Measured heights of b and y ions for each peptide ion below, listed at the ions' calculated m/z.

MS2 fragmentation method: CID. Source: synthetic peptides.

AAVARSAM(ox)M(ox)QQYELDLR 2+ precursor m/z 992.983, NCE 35
<pre>
* (288.203, 52) = y2+
* (403.230, 4) = y3+
* (461.218, 1) = b9++
* (469.288, 2) = b5+
* (516.314, 12) = y4+
* (525.247, 1) = b10++
* (556.320, 2) = b6+
* (589.276, 1) = b11++
* (627.357, 4) = b7+
* (645.357, 4) = y5+
* (670.808, 1) = b12++
* (715.326, 4) = y11++
* (735.329, 1) = b13++
* (774.393, 2) = b8+
* (791.871, 4) = b14++
* (808.420, 9) = y6+
* (849.385, 1) = b15++
* (872.411, 5) = y14++
* (921.428, 6) = b9+
* (921.945, 6) = y15++
* (936.479, 4) = y7+
* (957.464, 4) = y16++
* (1049.487, 4) = b10+
* (1064.537, 7) = y8+
* (1177.545, 2) = b11+
* (1211.573, 2) = y9+
* (1340.609, 3) = b12+
* (1358.608, 1) = y10+
* (1429.645, 4) = y11+
* (1469.651, 8) = b13+
* (1516.677, 2) = y12+
* (1582.735, 4) = b14+
* (1697.762, 100) = b15+
* (1810.846, 7) = b16+
</pre>

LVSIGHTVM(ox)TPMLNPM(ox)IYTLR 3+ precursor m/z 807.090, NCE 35
<pre>
* (288.203, 8) = y2+
* (300.192, 2) = b3+
* (304.182, 3) = b6++
* (333.203, 2) = y5++
* (389.251, 15) = y3+
* (404.240, 1) = b8++
* (413.276, 1) = b4+
* (455.247, 43) = y7++
* (470.297, 3) = b5+
* (512.268, 11) = y8++
* (528.281, 10) = b10++
* (552.314, 14) = y4+
* (568.810, 5) = y9++
* (607.356, 4) = b6+
* (634.331, 4) = y10++
* (642.328, 38) = b12++
* (665.398, 13) = y5+
* (682.857, 33) = y11++
* (698.870, 30) = b13++
* (733.381, 27) = y12++
* (755.891, 61) = b14++
* (812.433, 2) = y6+
* (856.433, 9) = y14++
* (877.936, 9) = b16++
* (909.486, 100) = y7+
* (934.478, 10) = b17++
* (954.508, 9) = b9+
* (975.486, 5) = y16++
* (1003.997, 7) = y17++
* (1023.529, 52) = y8+
* (1055.555, 26) = b10+
* (1060.539, 11) = y18++
* (1066.533, 7) = b19++
* (1104.055, 15) = y19++
* (1136.613, 9) = y9+
* (1152.608, 5) = b11+
* (1153.589, 4) = y20++
* (1267.654, 5) = y10+
* (1283.649, 7) = b12+
* (1364.707, 4) = y11+
* (1396.733, 7) = b13+
* (1465.754, 3) = y12+
* (1510.776, 8) = b14+
</pre>

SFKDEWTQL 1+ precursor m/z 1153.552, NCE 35
<pre>
* (361.208, 1) = y3+
* (363.203, 2) = b3+
* (478.230, 12) = b4+
* (547.287, 4) = y4+
* (607.272, 24) = b5+
* (676.330, 3) = y5+
* (791.357, 1) = y6+
* (793.352, 93) = b6+
* (894.399, 65) = b7+
* (919.452, 33) = y7+
* (1022.458, 100) = b8+
* (1066.520, 2) = y8+
</pre>